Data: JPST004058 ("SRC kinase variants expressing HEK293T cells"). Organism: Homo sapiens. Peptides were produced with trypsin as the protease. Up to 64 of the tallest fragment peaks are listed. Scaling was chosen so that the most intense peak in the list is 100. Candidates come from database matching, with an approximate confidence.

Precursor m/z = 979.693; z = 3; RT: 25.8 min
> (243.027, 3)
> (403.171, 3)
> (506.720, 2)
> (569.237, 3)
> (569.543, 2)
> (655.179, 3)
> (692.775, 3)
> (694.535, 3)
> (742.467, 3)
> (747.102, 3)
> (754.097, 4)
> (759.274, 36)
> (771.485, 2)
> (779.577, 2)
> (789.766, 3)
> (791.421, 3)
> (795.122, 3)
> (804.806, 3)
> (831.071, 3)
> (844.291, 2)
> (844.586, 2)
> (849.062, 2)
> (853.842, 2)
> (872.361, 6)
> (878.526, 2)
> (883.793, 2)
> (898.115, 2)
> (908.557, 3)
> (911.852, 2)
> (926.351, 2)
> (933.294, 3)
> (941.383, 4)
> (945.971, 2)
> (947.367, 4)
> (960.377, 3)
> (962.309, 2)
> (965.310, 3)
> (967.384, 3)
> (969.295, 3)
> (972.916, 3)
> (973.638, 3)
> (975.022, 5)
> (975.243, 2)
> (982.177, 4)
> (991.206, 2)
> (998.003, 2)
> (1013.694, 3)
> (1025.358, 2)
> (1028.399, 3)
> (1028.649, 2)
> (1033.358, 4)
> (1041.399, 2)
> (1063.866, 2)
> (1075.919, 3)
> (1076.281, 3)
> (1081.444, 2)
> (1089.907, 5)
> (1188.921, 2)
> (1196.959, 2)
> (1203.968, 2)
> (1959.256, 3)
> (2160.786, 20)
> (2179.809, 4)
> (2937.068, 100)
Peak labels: 759.274: y5, 872.361: y6, 1033.358: b18^2, 1089.907: b19^2, 2160.786: b19-H2O, 2937.068: precursor
Candidate peptides: {"DTSENADGQSDENKDDY[Phospho]TIPDEY[Phospho]R": "25%", "DTSENADGQS[Phospho]DENKDDYTIPDEY[Phospho]R": "20%", "DTSENADGQSDENKDDYT[Phospho]IPDEY[Phospho]R": "5%", "other": "50%"}
These differ only in where the modification sits.
Neutral mass: 2936.057 Da